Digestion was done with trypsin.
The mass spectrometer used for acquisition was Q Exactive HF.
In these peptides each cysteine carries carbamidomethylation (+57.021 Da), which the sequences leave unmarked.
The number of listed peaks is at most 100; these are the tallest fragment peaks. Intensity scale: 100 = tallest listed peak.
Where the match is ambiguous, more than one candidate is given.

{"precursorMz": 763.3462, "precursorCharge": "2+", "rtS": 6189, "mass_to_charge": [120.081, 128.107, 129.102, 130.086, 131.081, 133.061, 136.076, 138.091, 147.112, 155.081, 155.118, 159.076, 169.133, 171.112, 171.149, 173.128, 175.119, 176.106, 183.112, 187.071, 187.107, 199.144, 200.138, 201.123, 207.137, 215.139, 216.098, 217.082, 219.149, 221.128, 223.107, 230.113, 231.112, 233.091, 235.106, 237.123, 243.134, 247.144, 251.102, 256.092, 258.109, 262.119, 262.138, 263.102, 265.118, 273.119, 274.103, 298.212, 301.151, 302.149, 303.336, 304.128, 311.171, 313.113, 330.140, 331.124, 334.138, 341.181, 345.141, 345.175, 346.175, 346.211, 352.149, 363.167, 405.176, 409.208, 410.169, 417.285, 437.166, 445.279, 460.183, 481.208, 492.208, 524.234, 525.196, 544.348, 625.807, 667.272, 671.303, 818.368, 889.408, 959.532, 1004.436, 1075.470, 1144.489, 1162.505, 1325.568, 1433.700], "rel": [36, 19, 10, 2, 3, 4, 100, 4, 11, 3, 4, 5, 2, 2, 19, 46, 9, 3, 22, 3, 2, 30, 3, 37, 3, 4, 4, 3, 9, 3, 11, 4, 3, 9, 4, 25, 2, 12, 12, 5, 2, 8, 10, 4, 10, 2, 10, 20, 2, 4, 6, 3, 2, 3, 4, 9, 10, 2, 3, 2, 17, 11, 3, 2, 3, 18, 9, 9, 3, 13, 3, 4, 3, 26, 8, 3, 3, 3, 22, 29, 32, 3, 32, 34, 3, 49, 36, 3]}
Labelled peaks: 120.081: imm(F), 129.102: y1-H2O+, 130.086: y1-NH3+, 131.081: int. SA-CO, 136.076: imm(Y), 147.112: y1+, 159.076: int. SA, 173.128: a2+, 183.112: b2-H2O+, 187.071: int. AD, 201.123: b2+, 223.107: int. YS-CO, 233.091: int. YS-H2O, 235.106: int. FD-CO, 237.123: int. TY-CO, 251.102: int. YS, 256.092: int. SAD-H2O, 258.109: int. ADA, 262.138: y2+, 263.102: int. FD, 265.118: int. TY, 274.103: int. SAD, 334.138: int. DAF, 345.141: int. SADA, 346.175: b3-H2O+, 352.149: int. TYS, 405.176: int. ADAF, 409.208: y3+, 410.169: int. FFD, 437.166: int. YSAD, 481.208: int. DAFF, 524.234: y4+, 525.196: int. FDFD, 671.303: y5+, 818.368: y6+, 889.408: y7+, 1004.436: y8+, 1075.470: y9+, 1144.489: y10-H2O+, 1162.505: y10+, 1325.568: y11+
What it could be:
1. VTYSADAFFDFDK, firm, 99%
Formula: C72H96N14O23; Mass error: +0.4 ppm; Backbone bonds with an ion: 11 of 12; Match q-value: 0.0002; Observed mass: 1524.678 Da; Order not fixed by the main ion series: V1-T2